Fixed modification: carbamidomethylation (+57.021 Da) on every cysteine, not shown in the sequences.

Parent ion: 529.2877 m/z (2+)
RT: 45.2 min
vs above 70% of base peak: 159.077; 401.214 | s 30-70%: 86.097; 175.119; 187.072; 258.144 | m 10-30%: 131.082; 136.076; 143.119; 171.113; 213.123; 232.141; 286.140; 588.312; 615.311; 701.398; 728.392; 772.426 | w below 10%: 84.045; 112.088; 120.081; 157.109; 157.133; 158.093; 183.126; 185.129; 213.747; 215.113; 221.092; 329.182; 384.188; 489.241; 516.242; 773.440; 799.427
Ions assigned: [(175.119, "y1"), (401.214, "y3"), (516.242, "y4"), (615.311, "y5"), (728.392, "y6"), (799.427, "y7"), (159.077, "b2"), (258.144, "b3"), (329.182, "b4"), (157.109, "y1-18"), (158.093, "y1-17"), (384.188, "y3-17"), (131.082, "a2"), (143.119, "AV-28 internal"), (157.133, "AL-28 internal"), (171.113, "AV internal"), (185.129, "AL internal"), (84.045, "Imm-E-18"), (86.097, "Imm-L/I"), (112.088, "Imm-R-17")]
ID: SAVALVDPER picked at isotope +1, 0.85
Modified residues: none | Elemental formula: C45H77N13O16 | Cleavages seen: 7 of 9 | Observed mass: 1056.561 Da (M+1 peak)

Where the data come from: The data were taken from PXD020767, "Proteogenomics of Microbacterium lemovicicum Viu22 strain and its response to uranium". The sample was sourced from Microbacterium sp. LEw-1055. Sample conditions: strain: Viu22. Protein cleavage by trypsin. Instrument | Q Exactive HF.